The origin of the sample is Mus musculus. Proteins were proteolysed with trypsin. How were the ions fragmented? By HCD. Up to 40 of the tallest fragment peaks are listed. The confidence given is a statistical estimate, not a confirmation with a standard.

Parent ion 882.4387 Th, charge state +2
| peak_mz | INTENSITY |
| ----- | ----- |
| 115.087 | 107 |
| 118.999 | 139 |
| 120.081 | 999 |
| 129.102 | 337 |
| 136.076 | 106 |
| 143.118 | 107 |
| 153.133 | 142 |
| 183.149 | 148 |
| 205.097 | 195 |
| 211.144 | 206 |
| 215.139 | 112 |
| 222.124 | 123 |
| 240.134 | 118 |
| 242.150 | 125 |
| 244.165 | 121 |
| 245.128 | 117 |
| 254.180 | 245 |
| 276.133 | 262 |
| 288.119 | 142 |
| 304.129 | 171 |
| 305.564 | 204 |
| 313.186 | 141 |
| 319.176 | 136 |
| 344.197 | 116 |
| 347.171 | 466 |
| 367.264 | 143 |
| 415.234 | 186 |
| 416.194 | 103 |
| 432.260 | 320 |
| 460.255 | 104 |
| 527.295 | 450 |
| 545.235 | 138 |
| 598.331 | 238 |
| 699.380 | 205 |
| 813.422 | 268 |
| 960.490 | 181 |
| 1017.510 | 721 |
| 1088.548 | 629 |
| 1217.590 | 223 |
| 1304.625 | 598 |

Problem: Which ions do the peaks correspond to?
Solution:
mz,ion
153.133,y1+ +K(+6.02)
254.180,y2+ +T
367.264,y3+ +L
527.295,y4+ +C(+57.02)
598.331,y5+ +A
699.380,y6+ +T
813.422,y7+ +N
960.490,y8+ +F
1017.510,y9+ +G
1088.548,y10+ +A
1217.590,y11+ +E
1304.625,y12+ +S
347.171,b4+
460.255,b5+ +L
115.087,a2+
319.176,a4+
432.260,a5+
205.097,int FG
215.139,int LT
276.133,int AFG
288.119,int SEA
120.081,imm. F

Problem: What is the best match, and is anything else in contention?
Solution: AAFGLSEAGFNTAC(+57.02)LTK(+6.02)
Probability correct: 99%

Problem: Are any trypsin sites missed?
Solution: Missed sites: 0.

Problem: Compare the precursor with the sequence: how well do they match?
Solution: By calculation the m/z is 882.4401, which means an error of -1.5 ppm.